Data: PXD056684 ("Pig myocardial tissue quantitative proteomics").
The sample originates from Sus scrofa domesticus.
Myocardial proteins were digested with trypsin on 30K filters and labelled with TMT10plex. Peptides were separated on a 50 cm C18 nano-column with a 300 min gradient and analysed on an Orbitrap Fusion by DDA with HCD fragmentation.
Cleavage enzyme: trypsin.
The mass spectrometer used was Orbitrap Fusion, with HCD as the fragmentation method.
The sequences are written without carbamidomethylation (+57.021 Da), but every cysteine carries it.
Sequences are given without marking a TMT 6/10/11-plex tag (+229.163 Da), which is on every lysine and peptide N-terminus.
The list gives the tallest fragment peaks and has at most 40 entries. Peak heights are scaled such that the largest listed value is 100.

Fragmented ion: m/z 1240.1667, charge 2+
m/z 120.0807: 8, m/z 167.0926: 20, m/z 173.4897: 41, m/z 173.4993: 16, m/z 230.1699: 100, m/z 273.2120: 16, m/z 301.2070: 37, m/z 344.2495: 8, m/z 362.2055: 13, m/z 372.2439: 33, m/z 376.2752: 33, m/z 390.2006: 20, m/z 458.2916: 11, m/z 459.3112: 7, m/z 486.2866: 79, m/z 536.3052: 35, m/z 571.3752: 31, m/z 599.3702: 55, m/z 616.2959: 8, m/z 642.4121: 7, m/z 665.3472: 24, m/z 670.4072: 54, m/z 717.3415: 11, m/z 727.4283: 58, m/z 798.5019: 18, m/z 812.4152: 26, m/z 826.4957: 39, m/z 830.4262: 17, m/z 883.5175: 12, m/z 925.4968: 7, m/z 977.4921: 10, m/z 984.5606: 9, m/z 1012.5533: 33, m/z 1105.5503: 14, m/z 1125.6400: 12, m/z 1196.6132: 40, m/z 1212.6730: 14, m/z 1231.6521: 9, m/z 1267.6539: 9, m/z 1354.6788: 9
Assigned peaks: y1 +K at 376.28, y2 +C at 536.31, y3 +E at 665.35, y4 +F at 812.42, y5 +L at 925.50, y8 +PSS at 1196.61, y9 +A at 1267.65, y10 +S at 1354.68, b1 +A at 301.21, b2 +A at 372.24, b3 +N at 486.29, b4 +L at 599.37, b5 +A at 670.41, b6 +G at 727.43, b7 +V at 826.50, b8 +G at 883.52, b9 +E at 1012.55, b10 +L at 1125.64, b11 +S at 1212.67, a1 at 273.21, a2 at 344.25, a3 at 458.29, a4 at 571.38, a5 at 642.41, a7 at 798.50, a9 at 984.56, precursor-NH3 2+ at 1231.65, LFE internal at 390.20, F immonium at 120.08, tag ion at 230.17
Best hit: AANLAGVGELSAPSSLFECK
Estimated confidence: 99%
Elemental formula: C103[13C]8H181N25[15N]2O34S
Monoisotopic mass: 2478.3194 Da
Intensity explained: 84%
Bond coverage: 17 of 19